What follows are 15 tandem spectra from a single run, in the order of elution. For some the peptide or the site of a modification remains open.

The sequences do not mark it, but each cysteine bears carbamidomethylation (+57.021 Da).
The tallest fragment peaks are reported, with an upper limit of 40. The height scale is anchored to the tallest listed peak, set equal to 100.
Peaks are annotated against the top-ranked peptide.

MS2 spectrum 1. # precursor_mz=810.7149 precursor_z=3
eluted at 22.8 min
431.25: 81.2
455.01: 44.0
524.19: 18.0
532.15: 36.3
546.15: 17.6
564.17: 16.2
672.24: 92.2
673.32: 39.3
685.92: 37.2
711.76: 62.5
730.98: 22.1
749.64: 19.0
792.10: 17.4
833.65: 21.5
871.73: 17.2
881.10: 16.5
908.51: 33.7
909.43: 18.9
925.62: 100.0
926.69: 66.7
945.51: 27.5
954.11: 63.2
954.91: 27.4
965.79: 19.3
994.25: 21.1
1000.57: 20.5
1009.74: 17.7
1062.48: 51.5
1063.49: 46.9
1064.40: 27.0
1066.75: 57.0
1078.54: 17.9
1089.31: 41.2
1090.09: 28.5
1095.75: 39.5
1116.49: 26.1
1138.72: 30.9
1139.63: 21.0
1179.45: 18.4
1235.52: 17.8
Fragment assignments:
- y4+, 431.25
- b6+, 524.19
- b7-NH3+, 564.17
- y7+, 672.24
- y7+ isotope, 673.32
- y23+++, 711.76
- y26+++, 792.10
- y18++, 833.65
- y20++, 925.62
- y10+, 945.51
- y21++, 954.11
- b23++, 1000.57
- y23++, 1066.75
- b13+, 1089.31
- y12+, 1116.49
- y25++, 1138.72
Proposed peptide: GPSGPQGPSGPP[Oxidation]GPKGNSGEP[Oxidation]GAP[Oxidation]GNK
Est. probability: 0.35
Could also be: something unlisted [0.65]

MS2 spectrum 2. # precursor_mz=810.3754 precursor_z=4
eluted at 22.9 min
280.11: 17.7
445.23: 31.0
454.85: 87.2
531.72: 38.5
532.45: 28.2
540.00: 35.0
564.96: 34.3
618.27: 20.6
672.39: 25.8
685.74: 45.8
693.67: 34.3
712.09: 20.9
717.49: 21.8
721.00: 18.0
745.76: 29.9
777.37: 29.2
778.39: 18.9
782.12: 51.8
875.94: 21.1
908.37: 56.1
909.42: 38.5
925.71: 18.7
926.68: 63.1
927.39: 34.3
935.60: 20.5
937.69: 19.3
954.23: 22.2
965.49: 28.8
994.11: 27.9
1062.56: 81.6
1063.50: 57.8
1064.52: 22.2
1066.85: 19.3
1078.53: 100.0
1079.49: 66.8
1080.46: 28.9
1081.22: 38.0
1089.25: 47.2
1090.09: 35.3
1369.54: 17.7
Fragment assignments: no assignments
Proposed peptide: none found

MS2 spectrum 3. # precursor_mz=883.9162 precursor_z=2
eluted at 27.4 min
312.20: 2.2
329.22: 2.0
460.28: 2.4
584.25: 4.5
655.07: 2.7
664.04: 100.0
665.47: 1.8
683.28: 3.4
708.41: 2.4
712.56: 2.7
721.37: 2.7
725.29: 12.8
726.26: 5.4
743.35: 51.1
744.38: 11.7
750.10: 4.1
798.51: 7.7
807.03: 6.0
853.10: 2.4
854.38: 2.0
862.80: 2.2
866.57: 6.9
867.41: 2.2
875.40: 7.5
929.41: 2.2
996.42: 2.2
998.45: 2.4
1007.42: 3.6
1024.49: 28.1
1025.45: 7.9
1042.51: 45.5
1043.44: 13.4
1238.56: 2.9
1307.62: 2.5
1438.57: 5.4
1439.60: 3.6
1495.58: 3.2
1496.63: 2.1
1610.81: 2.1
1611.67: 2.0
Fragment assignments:
- y3-NH3+, 312.20
- y3+, 329.22
- y4+, 460.28
- y13++, 664.04
- b8-NH3+, 708.41
- y14++, 721.37
- b8+, 725.29
- y7+, 743.35
- y7+ isotope, 744.38
- y15++, 750.10
- y16++, 807.03
- y8-H2O+, 854.38
- y9+, 929.41
- a11+, 996.42
- b11-NH3+, 1007.42
- b11+ or y10-H2O+, 1024.49
- y10+, 1042.51
- y10+ isotope, 1043.44
- y12-NH3+, 1238.56
- b14+, 1307.62
- b15+, 1438.57
- b15+ isotope, 1439.60
- b16+, 1495.58
- b16+ isotope, 1496.63
Proposed peptide: GPNGDAGRP[Oxidation]GEP[Oxidation]GLMGPR
Est. probability: 0.40
Could also be: something unlisted [0.60]

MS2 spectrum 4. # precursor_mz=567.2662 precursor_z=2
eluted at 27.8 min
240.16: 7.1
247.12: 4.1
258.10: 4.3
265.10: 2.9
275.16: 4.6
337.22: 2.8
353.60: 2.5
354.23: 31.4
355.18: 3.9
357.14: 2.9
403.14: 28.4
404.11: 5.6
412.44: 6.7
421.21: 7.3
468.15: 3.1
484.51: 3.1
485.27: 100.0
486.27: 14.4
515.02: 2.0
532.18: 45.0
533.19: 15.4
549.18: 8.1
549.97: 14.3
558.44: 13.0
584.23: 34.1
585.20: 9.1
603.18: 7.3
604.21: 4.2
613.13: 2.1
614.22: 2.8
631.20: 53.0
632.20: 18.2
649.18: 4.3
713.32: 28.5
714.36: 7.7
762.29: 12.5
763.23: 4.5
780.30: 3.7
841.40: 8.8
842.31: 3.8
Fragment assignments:
- y2+, 240.16
- a2+, 265.10
- b2-H2O+, 275.16
- y3-NH3+, 337.22
- y3+, 354.23
- y3+ isotope, 355.18
- y6++, 357.14
- b3-H2O+, 403.14
- b3+, 421.21
- y4-NH3+, 468.15
- y4+, 485.27
- y4+ isotope, 486.27
- b4-H2O+, 532.18
- p-H2O++, 558.44
- y5+, 584.23
- y5+ isotope, 585.20
- b5-H2O+, 631.20
- b5+, 649.18
- y6+, 713.32
- y6+ isotope, 714.36
- b6-H2O+, 762.29
- b6+, 780.30
- y7+, 841.40
- y7+ isotope, 842.31
Proposed peptide: EYQEVMNSK[Label:13C(6)]
Est. probability: 0.99
Precursor mass error: +1.1 ppm; Explained intensity: 80%; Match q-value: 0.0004; Order not fixed by the main ion series: E1-Y2, S8-K9

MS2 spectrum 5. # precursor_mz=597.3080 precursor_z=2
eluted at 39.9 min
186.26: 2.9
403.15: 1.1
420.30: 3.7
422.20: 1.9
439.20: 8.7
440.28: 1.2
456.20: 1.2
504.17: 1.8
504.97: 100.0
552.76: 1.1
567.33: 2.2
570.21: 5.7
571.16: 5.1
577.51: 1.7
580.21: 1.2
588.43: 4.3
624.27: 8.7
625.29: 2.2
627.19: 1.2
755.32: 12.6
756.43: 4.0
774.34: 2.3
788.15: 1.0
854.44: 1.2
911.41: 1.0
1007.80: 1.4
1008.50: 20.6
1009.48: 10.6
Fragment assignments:
- y4+, 420.30
- b5-NH3+, 422.20
- b5+, 439.20
- b5+ isotope, 440.28
- y10++, 504.97
- y5+, 567.33
- b6+, 570.21
- p-H2O++, 588.43
- y6+, 624.27
- y6+ isotope, 625.29
- y7+, 755.32
- b8+, 774.34
- y10+, 1008.50
- y10+ isotope, 1009.48
Proposed peptide: GQPGVMGFP[Oxidation]GPK[Label:13C(6)]
Est. probability: 0.85
Could also be: GQPGVMGFPGP[Oxidation]K[Label:13C(6)] [0.05]
Positional isomers that this scan does not fully resolve.
Precursor mass error: +0.7 ppm; Explained intensity: 88%; Order not fixed by the main ion series: G1-Q2, P3-V5, P9-K12

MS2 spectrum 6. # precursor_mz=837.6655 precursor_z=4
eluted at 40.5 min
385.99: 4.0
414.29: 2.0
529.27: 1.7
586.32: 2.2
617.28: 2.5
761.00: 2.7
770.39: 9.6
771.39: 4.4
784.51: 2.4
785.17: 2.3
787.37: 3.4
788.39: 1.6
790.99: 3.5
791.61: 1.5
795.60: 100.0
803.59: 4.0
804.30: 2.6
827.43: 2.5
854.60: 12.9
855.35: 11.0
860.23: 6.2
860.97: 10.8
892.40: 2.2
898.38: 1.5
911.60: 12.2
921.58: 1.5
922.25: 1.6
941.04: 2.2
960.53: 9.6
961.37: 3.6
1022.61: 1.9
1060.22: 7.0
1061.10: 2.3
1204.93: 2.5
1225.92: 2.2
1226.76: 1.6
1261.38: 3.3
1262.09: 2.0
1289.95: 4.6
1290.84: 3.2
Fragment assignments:
- y8++, 385.99
- y5+, 529.27
- y6+, 586.32
- b6+, 617.28
- y8+, 770.39
- y8+ isotope, 771.39
- b8+, 787.37
- b8+ isotope, 788.39
- y9+, 827.43
- y19-H2O++ or y19-NH3++, 855.35
- y30+++, 911.60
- b26++, 1225.92
- b28++, 1289.95
Proposed peptide: GLP[Oxidation]GEFGLP[Oxidation]GPAGPRGERGTP[Oxidation]GESGAAGPSGPIGSR
Est. probability: 0.30
Could also be: something unlisted [0.70]

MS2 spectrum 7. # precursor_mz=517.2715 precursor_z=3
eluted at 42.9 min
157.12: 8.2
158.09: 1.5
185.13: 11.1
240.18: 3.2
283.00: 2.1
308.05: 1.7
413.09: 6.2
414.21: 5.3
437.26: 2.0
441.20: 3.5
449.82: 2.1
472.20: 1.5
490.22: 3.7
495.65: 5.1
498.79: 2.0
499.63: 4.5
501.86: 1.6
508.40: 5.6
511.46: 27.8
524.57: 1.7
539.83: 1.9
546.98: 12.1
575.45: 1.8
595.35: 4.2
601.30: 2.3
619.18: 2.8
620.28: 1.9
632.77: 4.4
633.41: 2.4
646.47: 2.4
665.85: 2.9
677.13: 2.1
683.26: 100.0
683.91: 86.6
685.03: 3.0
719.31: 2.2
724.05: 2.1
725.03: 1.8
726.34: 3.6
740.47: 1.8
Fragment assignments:
- a2+, 157.12
- b2+, 185.13
- y12++, 683.26
Proposed peptide: AITDAAM[Oxidation]MAEELK[Label:13C(6)]K[Label:13C(6)]
Est. probability: 0.30
Could also be: AITDAAMM[Oxidation]AEELK[Label:13C(6)]K[Label:13C(6)] [0.30]; something unlisted [0.40]
Positional isomers that this scan does not fully resolve.

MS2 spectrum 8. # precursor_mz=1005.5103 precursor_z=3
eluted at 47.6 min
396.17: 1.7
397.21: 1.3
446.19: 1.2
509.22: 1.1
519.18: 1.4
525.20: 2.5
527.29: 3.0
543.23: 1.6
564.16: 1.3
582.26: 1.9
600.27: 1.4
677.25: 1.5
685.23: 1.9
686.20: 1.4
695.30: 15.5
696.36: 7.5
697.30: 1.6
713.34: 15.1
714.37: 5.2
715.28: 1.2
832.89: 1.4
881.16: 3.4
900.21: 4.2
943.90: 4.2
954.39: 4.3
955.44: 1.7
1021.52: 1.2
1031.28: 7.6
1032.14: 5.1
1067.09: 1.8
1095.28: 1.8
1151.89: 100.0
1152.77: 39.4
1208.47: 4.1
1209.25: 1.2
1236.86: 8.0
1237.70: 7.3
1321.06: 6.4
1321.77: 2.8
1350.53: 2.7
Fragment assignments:
- b6-H2O+, 525.20
- b8-H2O+ or b16-H2O++, 695.30
- b8+, 713.34
- b8+ isotope, 714.37
- b11+, 954.39
- b11+ isotope, 955.44
- y22++, 1031.28
- y25++, 1151.89
- y27++, 1236.86
- y29++, 1321.06
- b15+, 1350.53
Proposed peptide: GEMGPAGIP[Oxidation]GAP[Oxidation]GLIGARGPP[Oxidation]GPAGTNGIP[Oxidation]GTR
Est. probability: 0.35
Could also be: something unlisted [0.65]

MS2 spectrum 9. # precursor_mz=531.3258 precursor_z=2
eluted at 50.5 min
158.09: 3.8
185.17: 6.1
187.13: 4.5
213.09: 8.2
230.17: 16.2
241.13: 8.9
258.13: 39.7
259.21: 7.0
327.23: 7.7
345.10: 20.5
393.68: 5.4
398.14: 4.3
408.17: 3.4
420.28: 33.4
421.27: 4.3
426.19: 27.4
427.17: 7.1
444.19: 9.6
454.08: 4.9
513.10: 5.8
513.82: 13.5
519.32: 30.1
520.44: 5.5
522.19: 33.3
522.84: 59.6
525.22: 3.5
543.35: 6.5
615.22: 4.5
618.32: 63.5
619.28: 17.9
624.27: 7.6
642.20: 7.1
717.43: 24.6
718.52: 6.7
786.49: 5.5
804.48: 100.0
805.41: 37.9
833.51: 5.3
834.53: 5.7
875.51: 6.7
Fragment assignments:
- a2+, 230.17
- b2+, 258.13
- b3-H2O+, 327.23
- b3+, 345.10
- y4+, 420.28
- y4+ isotope, 421.27
- b4-H2O+, 426.19
- b4+, 444.19
- y5+, 519.32
- y5+ isotope, 520.44
- p-H2O++, 522.19
- b5-H2O+, 525.22
- b5+, 543.35
- y6+, 618.32
- y6+ isotope, 619.28
- b6-H2O+, 624.27
- b6+, 642.20
- y7+, 717.43
- y7+ isotope, 718.52
- y8-H2O+, 786.49
- y8+, 804.48
- y8+ isotope, 805.41
- b8-H2O+, 834.53
- y9+, 875.51
Proposed peptide: WASVVVPLGK[Label:13C(6)]
Est. probability: 0.99
Precursor mass error: -0.6 ppm; Explained intensity: 77%; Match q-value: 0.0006; Order not fixed by the main ion series: P7-K10

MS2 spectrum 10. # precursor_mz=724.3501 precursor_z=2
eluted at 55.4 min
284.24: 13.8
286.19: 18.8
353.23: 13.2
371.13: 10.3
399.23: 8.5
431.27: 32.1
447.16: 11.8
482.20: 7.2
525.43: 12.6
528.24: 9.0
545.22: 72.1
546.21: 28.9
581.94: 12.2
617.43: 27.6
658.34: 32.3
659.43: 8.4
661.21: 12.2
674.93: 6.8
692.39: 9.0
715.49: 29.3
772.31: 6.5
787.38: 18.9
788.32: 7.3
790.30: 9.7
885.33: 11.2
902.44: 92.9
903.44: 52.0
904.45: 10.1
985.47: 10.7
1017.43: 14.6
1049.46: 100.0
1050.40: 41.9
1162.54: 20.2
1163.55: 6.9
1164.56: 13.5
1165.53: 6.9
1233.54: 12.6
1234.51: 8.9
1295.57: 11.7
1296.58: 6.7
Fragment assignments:
- y2+, 284.24
- b3+, 286.19
- a4+, 371.13
- b4+, 399.23
- y3+, 431.27
- y8++, 525.43
- b5-H2O+ or y4-NH3+, 528.24
- y4+, 545.22
- b5+, 546.21
- y9++, 581.94
- y10++, 617.43
- y5+, 658.34
- y5+ isotope, 659.43
- b6+, 661.21
- y11++, 674.93
- p-H2O++, 715.49
- b7-H2O+, 772.31
- y6+, 787.38
- y6+ isotope, 788.32
- b7+, 790.30
- b8-H2O+ or y7-NH3+, 885.33
- y7+, 902.44
- b9+, 1017.43
- y8+, 1049.46
- y8+ isotope, 1050.40
- y9+, 1162.54
- y9+ isotope, 1163.55
- b10+, 1164.56
- b10+ isotope, 1165.53
- y10+, 1233.54
- y10+ isotope, 1234.51
- b11+, 1295.57
- b11+ isotope, 1296.58
Proposed peptide: VDALM[Oxidation]DEINFMK[Label:13C(6)]
Est. probability: 0.99
Precursor mass error: +1.8 ppm; Explained intensity: 86%; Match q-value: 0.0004; Order not fixed by the main ion series: none

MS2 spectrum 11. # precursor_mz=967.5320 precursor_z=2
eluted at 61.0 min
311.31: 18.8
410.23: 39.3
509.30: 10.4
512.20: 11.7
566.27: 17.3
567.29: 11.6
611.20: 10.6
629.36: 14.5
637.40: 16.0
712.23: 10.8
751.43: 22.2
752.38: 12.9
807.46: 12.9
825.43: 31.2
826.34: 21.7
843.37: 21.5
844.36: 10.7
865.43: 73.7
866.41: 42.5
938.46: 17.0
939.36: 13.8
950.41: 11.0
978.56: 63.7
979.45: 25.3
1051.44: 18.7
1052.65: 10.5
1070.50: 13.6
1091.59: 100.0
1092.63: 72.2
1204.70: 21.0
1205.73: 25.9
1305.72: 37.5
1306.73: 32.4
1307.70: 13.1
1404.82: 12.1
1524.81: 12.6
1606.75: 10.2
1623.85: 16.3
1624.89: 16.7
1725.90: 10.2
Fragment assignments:
- y3+, 311.31
- y4+, 410.23
- y5+, 509.30
- b5-H2O+, 512.20
- y6+, 566.27
- b6-H2O+, 611.20
- b6+, 629.36
- y7+, 637.40
- b7-H2O+, 712.23
- y8+, 751.43
- y8+ isotope, 752.38
- b8-H2O+, 825.43
- b8+, 843.37
- b8+ isotope, 844.36
- y9+, 865.43
- y9+ isotope, 866.41
- b9-H2O+, 938.46
- y10+, 978.56
- y10+ isotope, 979.45
- b10-H2O+, 1051.44
- y11+, 1091.59
- y11+ isotope, 1092.63
- y12+, 1204.70
- y13+, 1305.72
- y13+ isotope, 1306.73
- y14+, 1404.82
- b15+, 1524.81
- b16-NH3+, 1606.75
- b16+, 1623.85
- b16+ isotope, 1624.89
Proposed peptide: EEVGDVTILINNAGVVTGK[Label:13C(6)]
Est. probability: 0.99
Precursor mass error: +1.6 ppm; Explained intensity: 85%; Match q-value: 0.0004; Protein: Short-chain dehydrogenase/reductase family 16C member 6 (Sdr16c6, Q05A13); Order not fixed by the main ion series: E1-D5, T17-K19

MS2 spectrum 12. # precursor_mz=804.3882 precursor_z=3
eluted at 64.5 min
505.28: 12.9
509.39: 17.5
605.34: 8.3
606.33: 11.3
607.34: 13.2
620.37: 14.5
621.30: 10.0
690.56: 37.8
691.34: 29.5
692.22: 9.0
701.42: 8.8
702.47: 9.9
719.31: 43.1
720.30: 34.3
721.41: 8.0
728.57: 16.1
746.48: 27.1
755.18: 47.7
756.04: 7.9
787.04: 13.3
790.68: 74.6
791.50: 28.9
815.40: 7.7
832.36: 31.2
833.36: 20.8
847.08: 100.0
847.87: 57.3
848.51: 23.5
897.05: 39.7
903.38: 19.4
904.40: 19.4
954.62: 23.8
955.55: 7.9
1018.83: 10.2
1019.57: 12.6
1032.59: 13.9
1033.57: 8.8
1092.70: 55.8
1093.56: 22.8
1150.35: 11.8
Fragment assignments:
- b4+, 505.28
- y4+, 509.39
- y5-H2O+, 606.33
- y5-NH3+, 607.34
- b5+, 620.37
- y12++, 690.56
- b6-H2O+, 701.42
- b6+, 719.31
- y19+++, 728.57
- y13++, 755.18
- y14++, 790.68
- b7-NH3+, 815.40
- b7+, 832.36
- b7+ isotope, 833.36
- y15++, 847.08
- b8+, 903.38
- y18++, 1018.83
- b9+, 1032.59
- b9+ isotope, 1033.57
Proposed peptide: IDFEDVIAEPEGTHSFDGIWK[Label:13C(6)]
Est. probability: 0.90
Precursor mass error: +0.1 ppm; Explained intensity: 53%; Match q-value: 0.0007; Protein: Caveolin-1 (Cav1, P49817); Order not fixed by the main ion series: I1-D2, P10-D17, G18-K21

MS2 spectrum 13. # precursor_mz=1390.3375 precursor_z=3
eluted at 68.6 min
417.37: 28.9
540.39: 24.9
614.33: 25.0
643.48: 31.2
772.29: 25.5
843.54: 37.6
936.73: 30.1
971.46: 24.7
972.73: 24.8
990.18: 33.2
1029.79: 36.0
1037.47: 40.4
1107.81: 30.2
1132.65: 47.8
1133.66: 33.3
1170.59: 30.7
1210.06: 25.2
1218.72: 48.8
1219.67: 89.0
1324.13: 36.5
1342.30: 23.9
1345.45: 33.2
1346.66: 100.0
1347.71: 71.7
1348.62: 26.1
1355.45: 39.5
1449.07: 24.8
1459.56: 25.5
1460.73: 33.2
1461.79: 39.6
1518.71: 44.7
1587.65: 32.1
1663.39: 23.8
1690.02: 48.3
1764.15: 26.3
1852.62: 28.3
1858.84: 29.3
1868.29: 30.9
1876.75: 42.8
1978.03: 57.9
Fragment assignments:
- y3+, 417.37
- y5+, 643.48
- y7+, 843.54
- y8+, 972.73
- y17++, 990.18
- y9+, 1132.65
- y9+ isotope, 1133.66
- y10+, 1219.67
- b23++, 1355.45
- y25++, 1459.56
- y12+, 1460.73
- b30++, 1764.15
- b32++, 1876.75
Proposed peptide: EVEEWFTTQTEELNKQVVSSSEQLQSCQ[Deamidated]AEIIELR
Est. probability: 0.35
Could also be: EVEEWFTTQTEELNKQVVSSSEQLQSCQAEIIELR selected as M+1 [0.25]; EVEEWFTTQTEELNKQVVSSSEQLQ[Deamidated]SCQAEIIELR [0.05]; EVEEWFTTQTEELNKQ[Deamidated]VVSSSEQLQSCQAEIIELR [0.05]; something unlisted [0.30]

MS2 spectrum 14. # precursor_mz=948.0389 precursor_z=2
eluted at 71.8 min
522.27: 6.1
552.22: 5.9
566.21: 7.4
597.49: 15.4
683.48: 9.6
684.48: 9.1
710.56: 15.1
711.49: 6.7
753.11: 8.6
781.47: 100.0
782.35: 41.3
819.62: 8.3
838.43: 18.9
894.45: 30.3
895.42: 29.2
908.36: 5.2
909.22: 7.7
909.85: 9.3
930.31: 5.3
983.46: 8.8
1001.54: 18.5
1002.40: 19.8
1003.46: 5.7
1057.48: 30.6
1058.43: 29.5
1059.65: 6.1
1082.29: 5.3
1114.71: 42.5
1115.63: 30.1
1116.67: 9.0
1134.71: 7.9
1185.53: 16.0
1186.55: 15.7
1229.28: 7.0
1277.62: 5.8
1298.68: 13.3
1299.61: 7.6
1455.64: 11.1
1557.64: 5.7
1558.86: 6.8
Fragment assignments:
- b6+, 597.49
- b7+, 710.56
- b7+ isotope, 711.49
- y8+, 781.47
- y8+ isotope, 782.35
- b8+, 838.43
- y9+, 894.45
- b9-H2O+, 983.46
- b9+, 1001.54
- y10+, 1057.48
- b10+, 1114.71
- b10+ isotope, 1115.63
- y11+, 1185.53
- y12+, 1298.68
- y12+ isotope, 1299.61
- b14+, 1557.64
Proposed peptide: VLIDGVLQYLPFQAAGGK[Label:13C(6)]
Est. probability: 0.90
Precursor mass error: -1.4 ppm; Explained intensity: 62%; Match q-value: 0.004; Protein: Mucin-2 (Fcgbp, E9Q9C6); Order not fixed by the main ion series: V1-V6, P11-A14, A15-K18

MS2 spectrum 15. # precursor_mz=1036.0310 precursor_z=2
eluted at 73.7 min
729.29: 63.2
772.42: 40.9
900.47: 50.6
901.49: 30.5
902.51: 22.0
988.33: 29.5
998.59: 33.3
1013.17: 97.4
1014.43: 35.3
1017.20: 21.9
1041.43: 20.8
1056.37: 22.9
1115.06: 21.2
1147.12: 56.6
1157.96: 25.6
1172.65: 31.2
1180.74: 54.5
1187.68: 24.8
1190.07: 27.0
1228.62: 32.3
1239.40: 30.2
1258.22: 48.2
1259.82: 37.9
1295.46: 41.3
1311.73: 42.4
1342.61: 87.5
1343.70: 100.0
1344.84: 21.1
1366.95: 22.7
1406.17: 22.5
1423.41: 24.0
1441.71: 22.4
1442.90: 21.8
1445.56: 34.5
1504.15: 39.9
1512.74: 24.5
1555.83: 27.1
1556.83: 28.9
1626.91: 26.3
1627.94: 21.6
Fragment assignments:
- b7+, 729.29
- y6+, 772.42
- y7+, 900.47
- y7+ isotope, 901.49
- b10-NH3+, 1041.43
- y11+, 1342.61
- y12+, 1441.71
- y12+ isotope, 1442.90
- b14-NH3+, 1512.74
- y13+, 1555.83
- y13+ isotope, 1556.83
- y14+, 1626.91
- y14+ isotope, 1627.94
Proposed peptide: SDLEANVDTLIQETEFLK[Label:13C(6)]
Est. probability: 0.90
Precursor mass error: +0.5 ppm; Explained intensity: 32%; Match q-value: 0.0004; Protein: Keratin, type II cuticular Hb4 (Krt84, Q99M73); Order not fixed by the main ion series: S1-E4, D8-I11, E13-K18

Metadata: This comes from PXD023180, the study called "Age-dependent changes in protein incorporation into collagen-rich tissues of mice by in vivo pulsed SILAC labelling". The sample is from Mus musculus. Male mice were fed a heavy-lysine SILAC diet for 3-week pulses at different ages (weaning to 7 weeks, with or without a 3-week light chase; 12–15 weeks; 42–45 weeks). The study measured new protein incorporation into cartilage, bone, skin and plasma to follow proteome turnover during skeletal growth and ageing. The sample: treatment: pulsed SILAC heavy lysine diet. The peptides result from digestion with trypsin. These are CID spectra. Fragment masses are of low resolution, good to about 0.5 m/z.